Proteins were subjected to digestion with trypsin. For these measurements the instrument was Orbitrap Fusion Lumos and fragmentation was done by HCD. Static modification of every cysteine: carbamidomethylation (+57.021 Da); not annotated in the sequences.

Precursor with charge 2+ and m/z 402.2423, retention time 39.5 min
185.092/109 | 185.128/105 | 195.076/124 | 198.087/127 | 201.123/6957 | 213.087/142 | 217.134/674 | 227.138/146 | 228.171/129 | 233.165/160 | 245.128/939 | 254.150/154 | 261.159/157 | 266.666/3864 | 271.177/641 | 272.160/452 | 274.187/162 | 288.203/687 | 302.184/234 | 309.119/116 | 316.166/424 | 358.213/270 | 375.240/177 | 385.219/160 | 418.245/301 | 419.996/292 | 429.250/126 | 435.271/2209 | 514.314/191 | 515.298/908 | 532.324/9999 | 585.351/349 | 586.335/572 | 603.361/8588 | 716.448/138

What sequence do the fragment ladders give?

The precursor ion at m/z 402.2423 carries charge 2+, so its neutral mass is 802.470 Da.

Beginning at water plus a proton (19.018), read the y ions from the C-terminus:
y2 288.203: +269.185 = maybe L/I + R; order not shown
y3 435.271: +147.068 = F
y4 532.324: +97.053 = P
y5 603.361: +71.037 = A
y6 716.448: +113.087 = L/I
From: last y ion; to: whole peptide (MH+); difference: 87.03 = S

From the N-terminus, the b series, with one proton (1.007) as its origin:
b2 201.123: +200.116 = maybe L/I + S, or T + V; order not shown
b3 272.160: +71.037 = A

Partial sequence: SLAPF{269.185}. L stands for leucine or isoleucine, which have the same mass.

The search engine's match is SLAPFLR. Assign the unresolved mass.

269.185 Da is LR, whose residues add up to 269.185.
Total: 802.470 Da calculated, 802.470 Da from the precursor.

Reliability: 99%
Annotated peaks:
ion	m/z
int. LA	185.128
b2	201.123
int. PF-CO	217.134
int. FL-CO	233.165
int. PF	245.128
b3-H2O	254.150
int. FL	261.159
y4 2+	266.666
y2-NH3	271.177
b3	272.160
y2	288.203
y5 2+	302.184
int. APF	316.166
int. PFL	358.213
y3-NH3	418.245
int. LAPF	429.250
y3	435.271
y4-H2O	514.314
y4-NH3	515.298
y4	532.324
y5-NH3	586.335
y5	603.361
y6	716.448